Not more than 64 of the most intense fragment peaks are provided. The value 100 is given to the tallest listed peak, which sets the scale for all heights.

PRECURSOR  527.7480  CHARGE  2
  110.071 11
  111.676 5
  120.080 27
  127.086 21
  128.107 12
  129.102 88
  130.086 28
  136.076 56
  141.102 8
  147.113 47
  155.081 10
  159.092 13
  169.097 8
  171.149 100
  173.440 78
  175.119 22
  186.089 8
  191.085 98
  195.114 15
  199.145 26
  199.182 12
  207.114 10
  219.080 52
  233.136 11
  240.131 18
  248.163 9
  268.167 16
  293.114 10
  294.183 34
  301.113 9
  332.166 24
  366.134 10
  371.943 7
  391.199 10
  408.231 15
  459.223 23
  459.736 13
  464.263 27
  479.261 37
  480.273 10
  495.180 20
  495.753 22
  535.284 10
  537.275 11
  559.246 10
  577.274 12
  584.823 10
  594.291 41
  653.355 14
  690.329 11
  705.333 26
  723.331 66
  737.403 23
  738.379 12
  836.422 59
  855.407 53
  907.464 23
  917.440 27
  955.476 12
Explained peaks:
147.11: y1
294.18: y2
408.23: y3
479.26: y4
240.13: y4²⁺
594.29: y5
723.33: y6
836.42: y7
907.46: y8
219.08: b2
332.17: b3
129.10: y1-H2O
130.09: y1-NH3
391.20: y3-NH3
705.33: y6-H2O
155.08: b2-CH4SO
268.17: b3-CH4SO
191.09: a2
495.75: precursor-CH4SO²⁺
186.09: int(AN)
120.08: imm F
Sequences that fit: {"M(+15.99)ALEDANFK": 0.99}
Modified residues: oxidation on M1
Molecular formula: C45H71N11O16S
Monoisotopic mass: 1053.4801 Da
Explained intensity: 50%
Bond coverage: 8 of 8
Taxon: Fusobacterium nucleatum
Neutral mass: 1053.481 Da
Order not fixed by the main ion series: none

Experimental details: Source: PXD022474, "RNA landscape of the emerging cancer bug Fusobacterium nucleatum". The analysed material came from Fusobacterium nucleatum subsp. nucleatum ATCC 23726. Sample details: strain: ATCC 23726. Digestion enzyme: trypsin. Instrument: Orbitrap Fusion; fragmentation: HCD.